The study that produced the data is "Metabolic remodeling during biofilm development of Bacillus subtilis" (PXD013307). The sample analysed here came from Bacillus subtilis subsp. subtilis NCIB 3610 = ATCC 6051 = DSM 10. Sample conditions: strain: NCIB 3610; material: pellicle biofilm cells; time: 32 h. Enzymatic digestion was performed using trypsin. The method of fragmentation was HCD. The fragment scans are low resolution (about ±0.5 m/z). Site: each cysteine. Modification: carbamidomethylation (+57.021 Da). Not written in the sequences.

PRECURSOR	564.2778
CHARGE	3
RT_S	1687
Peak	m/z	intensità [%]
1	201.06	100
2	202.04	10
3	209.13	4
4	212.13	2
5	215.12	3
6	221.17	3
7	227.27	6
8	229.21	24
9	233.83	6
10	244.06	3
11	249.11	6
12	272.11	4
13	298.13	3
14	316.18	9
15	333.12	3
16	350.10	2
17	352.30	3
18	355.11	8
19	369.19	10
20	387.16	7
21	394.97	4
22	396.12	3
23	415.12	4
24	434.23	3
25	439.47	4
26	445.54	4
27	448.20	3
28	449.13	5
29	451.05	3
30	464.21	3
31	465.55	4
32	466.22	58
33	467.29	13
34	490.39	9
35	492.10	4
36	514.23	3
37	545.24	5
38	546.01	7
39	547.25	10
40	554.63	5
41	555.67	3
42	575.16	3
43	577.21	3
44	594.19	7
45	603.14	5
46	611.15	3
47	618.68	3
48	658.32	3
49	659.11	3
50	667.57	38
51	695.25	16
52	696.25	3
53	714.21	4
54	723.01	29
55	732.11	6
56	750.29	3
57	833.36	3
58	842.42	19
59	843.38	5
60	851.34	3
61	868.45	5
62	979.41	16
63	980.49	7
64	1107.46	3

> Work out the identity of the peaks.
272.11 y2 +PR; 369.19 y3 +P; 466.22 y4 +P; 594.19 y5 +Q; 695.25 y6 +T; 842.42 y7 +F; 979.41 y8 +H; 490.39 y8++; 1107.46 y9 +Q; 667.57 y11++ +PE; 229.21 b2 +DI; 448.20 y4-H2O; 723.01 y12-H2O++; 201.06 a2; 467.29 y4 iso1; 696.25 y6 iso1; 843.38 y7 iso1; 980.49 y8 iso1

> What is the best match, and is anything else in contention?
DIEPEQHFTQPPPR
Chance of being right: 99%

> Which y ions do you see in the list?
y2, y3, y4, y5, y6, y7, y8, y9 and y11.

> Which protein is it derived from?
DNA topoisomerase 1 (topA, P39814), residues 446 to 459.

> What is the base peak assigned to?
That's a2 at m/z 201.06, in other words the first 2 residues (DI), charge 1+, minus CO.

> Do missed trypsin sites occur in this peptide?
Count: 0.